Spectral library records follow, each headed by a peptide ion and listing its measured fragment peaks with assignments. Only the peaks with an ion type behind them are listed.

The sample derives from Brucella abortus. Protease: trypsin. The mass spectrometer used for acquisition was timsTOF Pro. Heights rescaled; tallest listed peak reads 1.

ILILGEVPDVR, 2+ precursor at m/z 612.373
> [486.267,0.194] <y4>
> [585.339,0.300] <y5>
> [771.404,1.000] <y7>
> [884.490,0.194] <y8>
Assignment confidence: firm, 99%

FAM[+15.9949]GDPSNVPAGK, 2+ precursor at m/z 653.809
> [219.112,0.130] <b2>
> [275.170,0.045] <y3>
> [320.092,0.168] <M[+15.9949]GD internal>
> [354.214,0.049] <y4-H2O>
> [366.148,0.097] <b3>
> [372.223,0.484] <y4>
> [538.203,0.062] <b5>
> [571.249,0.052] <b6-CH4SO>
> [580.277,0.104] <y12(2+)>
> [621.811,0.165] <prec-CH4SO(2+)>
> [769.420,1.000] <y8>
> [819.307,0.047] <b8-NH3>
> [884.452,0.146] <y9>
> [935.379,0.057] <b9>
> [941.469,0.208] <y10>
> [1088.499,0.144] <y11>
Assignment confidence: firm, 99%

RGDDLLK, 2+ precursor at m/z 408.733
> [312.132,0.023] <b3-NH3>
> [329.159,0.101] <b3>
> [344.147,0.013] <DDL internal>
> [355.273,0.010] <y3-H2O>
> [373.281,0.028] <y3>
> [427.157,0.119] <b4-NH3>
> [444.184,1.000] <b4>
> [488.309,0.012] <y4>
> [529.277,0.057] <a5>
> [539.260,0.036] <b5-H2O>
> [540.241,0.030] <b5-NH3>
> [557.269,0.557] <b5>
> [642.355,0.249] <a6>
> [652.345,0.011] <b6-H2O>
> [670.349,0.081] <b6>
Assignment confidence: firm, 99%